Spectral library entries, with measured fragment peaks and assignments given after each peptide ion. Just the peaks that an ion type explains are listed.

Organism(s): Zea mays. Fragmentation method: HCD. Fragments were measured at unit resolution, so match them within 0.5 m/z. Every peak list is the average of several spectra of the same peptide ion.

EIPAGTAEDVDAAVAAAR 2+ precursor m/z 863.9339
743.13 : 1000 y16 2+, 1158.62 : 404 y12, 958.56 : 339 y10, 1087.64 : 283 y11, 843.52 : 254 y9, 629.50 : 251 y7, 215.19 : 248 a2, 175.20 : 230 y1,
1316.69 : 208 y14, 1317.72 : 202 y14 iso1, 1159.72 : 187 y12 iso1, 1088.61 : 182 y11 iso1, 959.55 : 175 y10 iso1, 1259.74 : 174 y13, 243.21 : 141 b2, 317.13 : 127 y3,
487.46 : 126 y5, 388.31 : 126 y4, 1260.67 : 108 y13 iso1, 300.26 : 107 y3-NH3, 741.51 : 107 a8, 544.38 : 101 y11 2+
Probability correct: 0.99

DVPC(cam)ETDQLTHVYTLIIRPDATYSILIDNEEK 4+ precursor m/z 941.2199
1151.31 : 1000 y29 3+, 1097.89 : 700 y28 3+, 187.16 : 688 a2, 1102.87 : 412 y19 2+, 1233.85 : 404 y21 2+, 747.45 : 354 y6, 258.18 : 346 y2-H2O, 1353.08 : 324 y23 2+,
860.53 : 317 y7, 519.32 : 302 y4, 995.66 : 300 y17 2+, 1279.48 : 297 b11-NH3, 634.39 : 293 y5, 129.31 : 237 y1-H2O, 387.24 : 214 y3-H2O, 1302.49 : 193 y22 2+,
1395.78 : 187 y12 or b12, 982.72 : 185 y25 3+, 868.65 : 181 y22 3+, 1052.33 : 176 y18 2+, 135.99 : 167 Imm-Y, 617.43 : 164 y5-NH3, 215.19 : 146 b2, 748.61 : 146 y6 iso1,
276.21 : 146 y2, 147.10 : 141 y1, 927.48 : 141 b8-H2O
Probability correct: 0.99